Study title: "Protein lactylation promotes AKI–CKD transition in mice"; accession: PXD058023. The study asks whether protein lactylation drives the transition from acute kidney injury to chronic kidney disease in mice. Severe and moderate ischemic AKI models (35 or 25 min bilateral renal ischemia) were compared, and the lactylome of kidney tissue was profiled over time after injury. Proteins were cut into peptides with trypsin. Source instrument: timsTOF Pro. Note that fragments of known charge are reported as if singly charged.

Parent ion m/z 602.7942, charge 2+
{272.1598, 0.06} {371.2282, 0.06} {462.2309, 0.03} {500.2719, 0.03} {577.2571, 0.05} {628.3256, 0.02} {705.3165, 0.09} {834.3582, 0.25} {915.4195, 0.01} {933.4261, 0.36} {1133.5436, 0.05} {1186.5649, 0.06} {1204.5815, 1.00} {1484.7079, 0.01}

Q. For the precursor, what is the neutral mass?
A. The neutral mass is 1203.574 Da, from (m/z − 1.00728) × 2.

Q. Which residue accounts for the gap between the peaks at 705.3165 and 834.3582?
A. A difference of 129.0417 is observed; it matches glutamate (E), residue mass 129.0426.

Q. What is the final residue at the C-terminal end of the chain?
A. Arginine, written R.

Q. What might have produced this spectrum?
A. AK[+72.0211]VEQDSEAR (0.90)

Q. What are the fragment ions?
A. 462.2309 = y4, 577.2571 = y5, 705.3165 = y6, 834.3582 = y7, 933.4261 = y8, 1133.5436 = y9, 272.1598 = b2, 371.2282 = b3, 500.2719 = b4, 628.3256 = b5, 915.4195 = y8-18, 1204.5815 = prec